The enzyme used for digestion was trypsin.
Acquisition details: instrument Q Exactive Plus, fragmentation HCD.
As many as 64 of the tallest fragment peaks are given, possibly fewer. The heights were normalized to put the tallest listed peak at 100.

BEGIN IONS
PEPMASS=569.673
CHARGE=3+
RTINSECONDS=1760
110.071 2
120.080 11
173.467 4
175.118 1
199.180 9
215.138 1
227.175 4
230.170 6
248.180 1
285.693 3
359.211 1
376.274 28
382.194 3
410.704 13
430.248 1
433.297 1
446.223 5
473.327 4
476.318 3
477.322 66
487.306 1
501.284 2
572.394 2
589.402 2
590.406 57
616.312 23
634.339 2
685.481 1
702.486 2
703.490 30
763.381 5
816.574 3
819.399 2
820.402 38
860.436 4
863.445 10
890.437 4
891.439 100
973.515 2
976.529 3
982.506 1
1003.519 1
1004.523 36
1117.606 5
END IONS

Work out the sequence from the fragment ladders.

The 3+ precursor at m/z 569.673 corresponds to a neutral mass of 1705.997 Da.

For the y series, read from the C-terminus and start from water plus a proton (19.018):
y1 376.274: +357.256 = K(+229.16)
y2 477.322: +101.048 = T
y3 590.406: +113.084 = L/I
y4 703.490: +113.084 = L/I
y5 816.574: +113.084 = L/I
Beyond the last y ion, up to the whole peptide (MH+): 890.43 = a gap (residues unknown)

b series read N-terminus first; origin at a proton (1.007):
b1 359.211: +358.204 = E with the terminal +229.16
b2 430.248: +71.037 = A
b3 501.284: +71.036 = A
b4 616.312: +115.028 = D
b5 763.381: +147.069 = F
b6 820.402: +57.021 = G
b7 891.439: +71.037 = A
b8 1004.523: +113.084 = L/I
b9 1117.606: +113.083 = L/I
Last b ion to whole peptide (MH+, less water): 571.39 = a gap (residues unknown)

Matched to (tmt)-EAADFGAIIITK(tmt), 1706.002 Da calc. These steps cannot tell L from I.

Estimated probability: 0.99
Identified fragments:
| m/z | ion |
|---|---|
| 376.274 | y1 |
| 477.322 | y2 |
| 590.406 | y3 |
| 703.490 | y4 |
| 816.574 | y5 |
| 359.211 | b1 |
| 430.248 | b2 |
| 501.284 | b3 |
| 616.312 | b4 |
| 763.381 | b5 |
| 820.402 | b6 |
| 891.439 | b7 |
| 1004.523 | b8 |
| 1117.606 | b9 |
| 572.394 | y3-H2O |
| 685.481 | y4-H2O |
| 863.445 | a7 |
| 976.529 | a8 |
| 199.180 | II-CO internal |
| 215.138 | IT internal |
| 227.175 | II internal |
| 120.080 | immonium F |
| 230.170 | cleaved tag |